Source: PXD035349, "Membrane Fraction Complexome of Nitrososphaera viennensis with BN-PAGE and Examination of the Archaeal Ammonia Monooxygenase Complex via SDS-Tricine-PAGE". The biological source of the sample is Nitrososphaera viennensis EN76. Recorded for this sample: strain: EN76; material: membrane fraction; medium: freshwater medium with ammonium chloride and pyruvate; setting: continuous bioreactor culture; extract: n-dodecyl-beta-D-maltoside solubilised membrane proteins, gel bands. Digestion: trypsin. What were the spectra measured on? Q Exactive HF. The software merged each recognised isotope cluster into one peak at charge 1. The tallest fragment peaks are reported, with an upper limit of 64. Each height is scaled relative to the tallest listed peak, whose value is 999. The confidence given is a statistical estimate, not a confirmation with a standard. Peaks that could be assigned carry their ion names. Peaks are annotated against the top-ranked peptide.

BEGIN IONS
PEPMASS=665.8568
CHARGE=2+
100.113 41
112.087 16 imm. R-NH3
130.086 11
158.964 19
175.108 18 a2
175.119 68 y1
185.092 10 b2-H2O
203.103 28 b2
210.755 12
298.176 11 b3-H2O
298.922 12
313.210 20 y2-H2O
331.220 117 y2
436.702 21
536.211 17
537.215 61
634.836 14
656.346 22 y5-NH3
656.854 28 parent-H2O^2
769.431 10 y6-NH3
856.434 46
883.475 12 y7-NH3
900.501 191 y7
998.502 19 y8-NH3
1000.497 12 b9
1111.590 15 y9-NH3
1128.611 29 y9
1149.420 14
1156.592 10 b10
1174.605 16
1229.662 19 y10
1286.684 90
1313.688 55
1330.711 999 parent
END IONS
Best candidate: TTLDNLNLDRR [secure, 99%]
Modified residues: none; Formula: C54H95N19O20; Theoretical neutral mass: 1329.7001 Da; Precursor mass error: -0.8 ppm; Intensity explained: 79%; Bonds covered: 5 of 10; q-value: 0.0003; Source protein: Large ribosomal subunit protein uL30 (rpl30p, A0A060HK13); Order taken from the database: L3-D4, N5-D9